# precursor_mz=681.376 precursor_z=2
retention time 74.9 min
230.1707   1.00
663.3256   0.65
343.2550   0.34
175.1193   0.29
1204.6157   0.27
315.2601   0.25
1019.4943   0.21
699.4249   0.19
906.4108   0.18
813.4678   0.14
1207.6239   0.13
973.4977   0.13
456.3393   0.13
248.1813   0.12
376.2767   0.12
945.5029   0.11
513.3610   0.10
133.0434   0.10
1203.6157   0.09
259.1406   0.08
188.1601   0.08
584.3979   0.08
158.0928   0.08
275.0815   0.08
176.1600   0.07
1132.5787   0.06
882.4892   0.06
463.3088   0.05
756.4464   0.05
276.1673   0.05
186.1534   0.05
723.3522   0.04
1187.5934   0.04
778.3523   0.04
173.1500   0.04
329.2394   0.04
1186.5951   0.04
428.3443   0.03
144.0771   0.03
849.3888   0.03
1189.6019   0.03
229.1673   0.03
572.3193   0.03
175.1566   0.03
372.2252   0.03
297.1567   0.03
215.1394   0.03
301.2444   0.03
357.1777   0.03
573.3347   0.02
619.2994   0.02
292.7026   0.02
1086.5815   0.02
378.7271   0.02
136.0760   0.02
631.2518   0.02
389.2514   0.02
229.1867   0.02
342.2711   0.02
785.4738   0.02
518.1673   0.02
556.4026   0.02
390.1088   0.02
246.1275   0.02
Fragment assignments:
* 175.1193 = y(1) +R
* 276.1673 = y(2) +T
* 389.2514 = y(3) +I
* 663.3256 = y(6) +GGC[+57.0215]
* 778.3523 = y(7) +D
* 849.3888 = y(8) +A
* 906.4108 = y(9) +G
* 1019.4943 = y(10) +L
* 343.2550 = b(1) +[+229.1629]-L
* 456.3393 = b(2) +L
* 513.3610 = b(3) +G
* 584.3979 = b(4) +A
* 699.4249 = b(5) +D
* 756.4464 = b(6) +G
* 813.4678 = b(7) +G
* 973.4977 = b(8) +C[+57.0215]
* 1086.5815 = b(9) +I
* 158.0928 = y(1)-NH3
* 259.1406 = y(2)-NH3
* 372.2252 = y(3)-NH3
* 315.2601 = a(1)
* 428.3443 = a(2)
* 556.4026 = a(4)
* 785.4738 = a(7)
* 945.5029 = a(8)
* 215.1394 = int. IT
* 275.0815 = int. GGC[+57.0215]
* 357.1777 = int. LGAD
* 390.1088 = int. DGGC[+57.0215]
* 133.0434 = imm. C(cam)
* 230.1707 = intact tag
ID: [+229.1629]-LLGADGGC[+57.0215]ITR - very strong, 99%
PTMs: a TMT 6/10/11-plex tag on the N-terminus and carbamidomethylation on C8 | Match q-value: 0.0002 | Source protein: NADH-ubiquinone oxidoreductase 75 kDa subunit, mitochondrial (Ndufs1, Q91VD9) | Protein's organism: Mus musculus | Peptide ends: one end was not made by the enzyme | Stretches of unproven order: none

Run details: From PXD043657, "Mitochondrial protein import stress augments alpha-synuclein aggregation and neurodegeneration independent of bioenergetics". Organism: Mus musculus. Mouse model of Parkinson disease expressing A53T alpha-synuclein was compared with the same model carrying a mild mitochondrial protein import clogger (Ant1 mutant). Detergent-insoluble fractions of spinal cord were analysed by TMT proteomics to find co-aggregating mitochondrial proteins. The sample: material: spinal cord, Triton X-100 insoluble fraction; extract: 0.5% Triton X-100 insoluble fraction. Enzyme: trypsin. For these measurements the instrument was Orbitrap Fusion Lumos.